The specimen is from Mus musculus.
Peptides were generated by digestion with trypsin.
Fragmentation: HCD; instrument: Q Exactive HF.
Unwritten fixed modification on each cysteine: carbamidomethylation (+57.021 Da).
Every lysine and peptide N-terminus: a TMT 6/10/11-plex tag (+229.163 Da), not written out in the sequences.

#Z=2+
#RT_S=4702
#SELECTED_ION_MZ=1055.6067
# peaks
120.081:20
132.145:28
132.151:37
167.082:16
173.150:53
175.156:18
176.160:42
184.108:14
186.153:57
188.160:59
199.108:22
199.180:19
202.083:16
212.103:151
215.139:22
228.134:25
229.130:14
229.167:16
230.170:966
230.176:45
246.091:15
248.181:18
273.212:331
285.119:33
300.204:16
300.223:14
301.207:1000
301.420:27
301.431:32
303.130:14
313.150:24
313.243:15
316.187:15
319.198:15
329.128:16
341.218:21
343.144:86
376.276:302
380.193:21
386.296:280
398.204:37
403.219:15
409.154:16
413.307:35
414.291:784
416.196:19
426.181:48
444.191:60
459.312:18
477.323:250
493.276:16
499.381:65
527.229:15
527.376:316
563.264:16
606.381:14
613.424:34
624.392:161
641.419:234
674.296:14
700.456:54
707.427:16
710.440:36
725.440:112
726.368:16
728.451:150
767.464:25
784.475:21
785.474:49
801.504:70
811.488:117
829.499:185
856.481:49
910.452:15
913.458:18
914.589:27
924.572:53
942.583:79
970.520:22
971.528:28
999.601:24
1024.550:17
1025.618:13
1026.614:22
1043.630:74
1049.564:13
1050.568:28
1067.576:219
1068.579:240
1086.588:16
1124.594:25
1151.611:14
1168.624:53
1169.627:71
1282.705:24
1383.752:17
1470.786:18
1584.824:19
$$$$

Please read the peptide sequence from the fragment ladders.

The neutral mass is 2109.199 Da for the 2+ precursor at m/z 1055.6067.

From a start of water plus a proton (19.018), the y ions read from the C-terminal end:
y1 376.276: +357.258 = K(+229.16)
y2 477.323: +101.047 = T
y3 624.392: +147.069 = F
y4 725.440: +101.048 = T
y5 856.481: +131.041 = M
y6 970.520: +114.039 = N
y7 1067.576: +97.056 = P
y8 1168.624: +101.048 = T
Difference between MH+ and the last y ion: 941.58 = a gap of unknown composition

b ladder, read from the N-terminal end, beginning with a proton (1.007):
b1 301.207: +300.200 = A with the terminal +229.16
b2 414.291: +113.084 = L/I
b3 527.376: +113.085 = L/I
b4 641.419: +114.043 = N
b5 728.451: +87.032 = S
b6 829.499: +101.048 = T
b7 942.583: +113.084 = L/I
b8 1043.630: +101.047 = T

The assignment is AIINSTITPNMTFTK, and calculation gives its mass as 2109.191 Da. Caveat: nothing in these steps tells L from I.

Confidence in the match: 0.99
Fragment annotation: 120.08 [immonium F] | 184.11 [PN-CO internal] | 199.11 [TP internal] | 202.08 [NS internal] | 212.10 [PN internal] | 215.14 [TI internal] | 228.13 [IN internal] | 230.17 [tag ion] | 246.09 [NM internal] | 273.21 [a1] | 285.12 [NST-H2O internal] | 301.21 [b1] | 303.13 [NST internal] | 313.15 [TPN internal] | 316.19 [TIT internal] | 341.22 [IIN internal] | 343.14 [PNM internal] | 376.28 [y1] | 386.30 [a2] | 403.22 [STIT internal] | 414.29 [b2] | 444.19 [TPNM internal] | 459.31 [y2-H2O] | 477.32 [y2] | 499.38 [a3] | 527.38 [b3] | 606.38 [y3-H2O] | 613.42 [a4] | 624.39 [y3] | 641.42 [b4] | 700.46 [a5] | 707.43 [y4-H2O] | 710.44 [b5-H2O] | 725.44 [y4] | 728.45 [b5] | 801.50 [a6] | 811.49 [b6-H2O] | 829.50 [b6] | 856.48 [y5] | 914.59 [a7] | 924.57 [b7-H2O] | 942.58 [b7] | 970.52 [y6] | 1025.62 [b8-H2O] | 1043.63 [b8] | 1049.56 [y7-H2O] | 1067.58 [y7] | 1068.58 [y7 iso1] | 1168.62 [y8] | 1169.63 [y8 iso1]